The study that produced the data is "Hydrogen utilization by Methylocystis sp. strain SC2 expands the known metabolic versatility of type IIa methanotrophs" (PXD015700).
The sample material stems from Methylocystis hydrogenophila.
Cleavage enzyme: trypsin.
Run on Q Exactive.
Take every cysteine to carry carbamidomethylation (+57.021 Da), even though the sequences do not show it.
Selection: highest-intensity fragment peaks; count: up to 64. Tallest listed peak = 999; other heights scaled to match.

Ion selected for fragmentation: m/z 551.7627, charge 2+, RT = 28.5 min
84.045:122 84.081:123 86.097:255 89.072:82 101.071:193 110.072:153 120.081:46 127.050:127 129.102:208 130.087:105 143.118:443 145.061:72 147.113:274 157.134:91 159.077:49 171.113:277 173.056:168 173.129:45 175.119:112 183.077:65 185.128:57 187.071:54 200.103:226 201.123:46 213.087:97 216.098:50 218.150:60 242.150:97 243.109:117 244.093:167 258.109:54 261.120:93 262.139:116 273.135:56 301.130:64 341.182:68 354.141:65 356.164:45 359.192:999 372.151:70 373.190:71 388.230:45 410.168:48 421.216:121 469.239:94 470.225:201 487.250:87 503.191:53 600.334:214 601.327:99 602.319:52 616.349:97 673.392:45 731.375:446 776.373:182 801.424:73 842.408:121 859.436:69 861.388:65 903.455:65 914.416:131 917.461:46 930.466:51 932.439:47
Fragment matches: 147.113 (y1) | 262.139 (y2) | 359.192 (y3) | 487.250 (y4) | 600.334 (y5) | 731.375 (y6) | 859.436 (y7) | 930.466 (y8) | 173.056 (b2) | 244.093 (b3) | 372.151 (b4) | 503.191 (b5) | 129.102 (y1-H2O) | 130.087 (y1-NH3) | 341.182 (y3-H2O) | 469.239 (y4-H2O) | 470.225 (y4-NH3) | 842.408 (y7-NH3) | 421.216 (y7-H2O++) | 354.141 (b4-H2O) | 145.061 (a2) | 216.098 (a3) | 159.077 (internal DA-CO) | 187.071 (internal DA) | 200.103 (internal AQ) | 213.087 (internal PD) | 242.150 (internal LQ) | 373.190 (internal QML) | 84.045 (Q-NH3 immonium) | 84.081 (K-NH3 immonium) | 86.097 (L/I immonium) | 101.071 (Q immonium)
Match: GDAQMLQPDK
Confidence in the match: almost certain
Elemental formula: C45H75N13O17S; Precursor mass error: -1.5 ppm; Intensity explained: 63%; Bond coverage: 8 of 9; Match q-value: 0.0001; Order taken from the database: G1-D2